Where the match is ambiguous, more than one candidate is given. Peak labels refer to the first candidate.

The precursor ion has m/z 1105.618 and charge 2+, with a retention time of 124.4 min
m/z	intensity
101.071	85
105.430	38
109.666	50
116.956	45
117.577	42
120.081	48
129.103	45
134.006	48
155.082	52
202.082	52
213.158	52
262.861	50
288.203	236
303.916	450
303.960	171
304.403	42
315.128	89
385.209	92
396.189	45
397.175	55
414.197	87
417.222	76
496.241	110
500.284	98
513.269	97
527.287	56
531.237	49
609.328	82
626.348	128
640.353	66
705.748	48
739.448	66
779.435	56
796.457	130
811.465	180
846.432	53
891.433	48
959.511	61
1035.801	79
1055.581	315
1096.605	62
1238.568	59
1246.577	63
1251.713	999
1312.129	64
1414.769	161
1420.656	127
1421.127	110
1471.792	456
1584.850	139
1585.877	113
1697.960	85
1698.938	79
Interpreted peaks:
1251.713: y11
1471.792: y13
1055.581: y9
288.203: y2
811.465: y7
1414.769: y12
1584.850: y14
796.457: b8
626.348: b6
496.241: b5-NH3
500.284: y4
513.269: b5
385.209: ADVV internal
315.128: b3
414.197: b4
101.071: a1
1697.960: y15
609.328: b6-NH3
1096.605: prec-H2O^2
959.511: b9
779.435: b8-NH3
397.175: b4-NH3
213.158: VL internal
120.081: imm F
396.189: b4-H2O
Peptide candidates:
1. QADVVLLGYPVPFPLTPDIR: 99%
Chemical formula: C105H164N24O28; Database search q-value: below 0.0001; Source protein: Protein-glucosylgalactosylhydroxylysine glucosidase (Pgghg, Q8BP56); Position in protein: 498-517; Precursor neutral mass: 2209.221 Da; Order not shown by the fragments: Q1-D3, P10-V11, P12-F13, P14-T16, P17-D18, I19-R20

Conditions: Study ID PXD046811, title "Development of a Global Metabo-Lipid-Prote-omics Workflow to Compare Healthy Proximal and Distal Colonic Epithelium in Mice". Species sampled: Mus musculus. Recorded for this sample: genotype: wild type; health: healthy. Proteolytic enzyme: trypsin. Recorded with HCD fragmentation (instrument: Q Exactive HF-X).